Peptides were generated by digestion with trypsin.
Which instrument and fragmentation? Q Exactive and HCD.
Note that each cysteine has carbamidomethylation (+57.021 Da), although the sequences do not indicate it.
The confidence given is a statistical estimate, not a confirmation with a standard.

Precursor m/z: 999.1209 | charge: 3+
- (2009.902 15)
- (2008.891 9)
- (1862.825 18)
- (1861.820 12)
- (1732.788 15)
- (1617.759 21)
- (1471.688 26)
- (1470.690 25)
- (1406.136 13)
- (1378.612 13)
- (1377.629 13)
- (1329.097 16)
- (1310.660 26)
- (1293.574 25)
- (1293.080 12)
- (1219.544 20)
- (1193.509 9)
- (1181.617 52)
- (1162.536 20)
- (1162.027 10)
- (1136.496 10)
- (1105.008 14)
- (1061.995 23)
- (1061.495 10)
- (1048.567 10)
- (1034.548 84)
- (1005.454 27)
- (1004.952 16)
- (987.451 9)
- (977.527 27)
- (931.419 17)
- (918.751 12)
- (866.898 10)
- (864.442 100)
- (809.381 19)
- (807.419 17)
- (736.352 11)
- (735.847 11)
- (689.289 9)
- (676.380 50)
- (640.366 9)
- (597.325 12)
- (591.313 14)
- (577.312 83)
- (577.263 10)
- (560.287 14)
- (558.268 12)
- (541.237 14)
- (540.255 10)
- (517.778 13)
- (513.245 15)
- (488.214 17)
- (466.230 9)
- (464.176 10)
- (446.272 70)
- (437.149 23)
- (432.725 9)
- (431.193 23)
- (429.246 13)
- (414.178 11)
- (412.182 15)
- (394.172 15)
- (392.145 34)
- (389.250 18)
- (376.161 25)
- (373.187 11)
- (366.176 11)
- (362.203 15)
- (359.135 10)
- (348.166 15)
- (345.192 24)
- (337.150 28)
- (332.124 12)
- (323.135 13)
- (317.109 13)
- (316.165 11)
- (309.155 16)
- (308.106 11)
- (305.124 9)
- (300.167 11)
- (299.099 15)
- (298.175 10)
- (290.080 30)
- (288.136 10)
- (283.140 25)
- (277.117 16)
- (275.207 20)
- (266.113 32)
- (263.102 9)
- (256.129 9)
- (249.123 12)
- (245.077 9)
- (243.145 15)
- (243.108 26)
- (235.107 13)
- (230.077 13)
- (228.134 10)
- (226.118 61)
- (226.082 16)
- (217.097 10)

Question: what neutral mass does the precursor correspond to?
(m/z − 1.00728) × 3 = 2994.341 Da.

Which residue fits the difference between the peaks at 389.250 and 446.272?
The gap comes to 57.022. The residue that fits is glycine (G), residue mass 57.021.

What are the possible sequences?
GQGPAFDNSLFEDFCEFGLGMVMGNKK
Probability: 99%

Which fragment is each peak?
[(226.082, "b3-17"), (226.118, "GPA internal"), (228.134, "GLG internal"), (230.077, "DN internal"), (235.107, "FD-28 internal"), (243.108, "b3"), (243.145, "NK internal"), (245.077, "ED internal"), (249.123, "FE-28 internal"), (263.102, "FD internal"), (275.207, "y2"), (277.117, "FE internal"), (283.140, "QGP internal"), (288.136, "GMV internal"), (290.080, "CE internal"), (299.099, "DNS-18 internal"), (300.167, "GNK internal"), (308.106, "FC internal"), (316.165, "PAF internal"), (317.109, "DNS internal"), (323.135, "b4-17"), (373.187, "GPAF internal"), (389.250, "y3"), (392.145, "FED internal"), (394.172, "b5-17"), (429.246, "y4-17"), (431.193, "PAFD internal"), (432.725, "y8^2"), (437.149, "FCE internal"), (446.272, "y4"), (464.176, "FDNS internal"), (517.778, "y10^2"), (540.255, "b6-18"), (541.237, "b6-17"), (558.268, "b6"), (560.287, "y5-17"), (577.312, "y5"), (591.313, "y11^2"), (676.380, "y6"), (735.847, "y13^2"), (736.352, "y13^2 M+1"), (807.419, "y7"), (809.381, "y14^2"), (864.442, "y8"), (866.898, "y15^2"), (931.419, "y16^2"), (977.527, "y9"), (987.451, "b10"), (1004.952, "y17^2"), (1005.454, "y17^2 M+1"), (1034.548, "y10"), (1061.495, "y18^2"), (1061.995, "y18^2 M+1"), (1105.008, "y19^2"), (1162.027, "y20^2"), (1162.536, "y20^2 M+1"), (1181.617, "y11"), (1219.544, "y21^2"), (1293.080, "y22^2"), (1293.574, "y22^2 M+1"), (1310.660, "y12"), (1470.690, "y13"), (1471.688, "y13 M+1"), (1617.759, "y14"), (1732.788, "y15"), (1861.820, "y16"), (1862.825, "y16 M+1"), (2008.891, "y17"), (2009.902, "y17 M+1")]